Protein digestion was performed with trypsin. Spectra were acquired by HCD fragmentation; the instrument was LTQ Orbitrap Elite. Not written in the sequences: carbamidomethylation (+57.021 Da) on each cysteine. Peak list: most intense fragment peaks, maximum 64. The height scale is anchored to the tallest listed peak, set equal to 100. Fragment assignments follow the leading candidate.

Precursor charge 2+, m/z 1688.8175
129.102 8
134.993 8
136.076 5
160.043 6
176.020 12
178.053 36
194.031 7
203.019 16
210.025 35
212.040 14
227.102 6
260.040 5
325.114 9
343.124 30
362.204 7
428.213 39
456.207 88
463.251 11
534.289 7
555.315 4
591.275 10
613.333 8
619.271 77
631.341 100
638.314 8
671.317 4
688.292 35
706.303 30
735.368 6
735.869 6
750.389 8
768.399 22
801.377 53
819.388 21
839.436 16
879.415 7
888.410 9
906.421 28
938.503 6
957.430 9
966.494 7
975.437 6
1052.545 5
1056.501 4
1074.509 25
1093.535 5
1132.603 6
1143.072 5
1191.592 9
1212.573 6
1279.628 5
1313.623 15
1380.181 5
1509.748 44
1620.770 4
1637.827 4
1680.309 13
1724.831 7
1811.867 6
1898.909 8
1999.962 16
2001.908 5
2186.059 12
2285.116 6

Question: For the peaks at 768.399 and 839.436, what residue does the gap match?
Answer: A gap of 71.037 fits alanine (A), residue mass 71.037.

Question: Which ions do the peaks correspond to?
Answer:
362.204 y3
463.251 y4
534.289 y5
631.341 y6
768.399 y7
839.436 y8
938.503 y9
1052.545 y10
1212.573 y11
1313.623 y12
1509.748 y14
1724.831 y16
1811.867 y17
1898.909 y18
1999.962 y19
2186.059 y21
1093.535 y21(2+)
2285.116 y22
1143.072 y22(2+)
1279.628 y25(2+)
343.124 b4
456.207 b5
619.271 b6
706.303 b7
819.388 b8
906.421 b9
1191.592 b12
129.102 y1-18
613.333 y6-18
750.389 y7-18
1620.770 y15-17
325.114 b4-18
688.292 b7-18
801.377 b8-18
888.410 b9-18
975.437 b10-18
1074.509 b11-18
428.213 a5
591.275 a6
1680.309 precursor-17(2+)
671.317 internal PVTCNV
136.076 Imm-Y

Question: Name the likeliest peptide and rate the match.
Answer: [Gln->pyro-Glu]-QSSGLYSLSSVVSVTSSSQPVTCNVAHPATNTK - 99%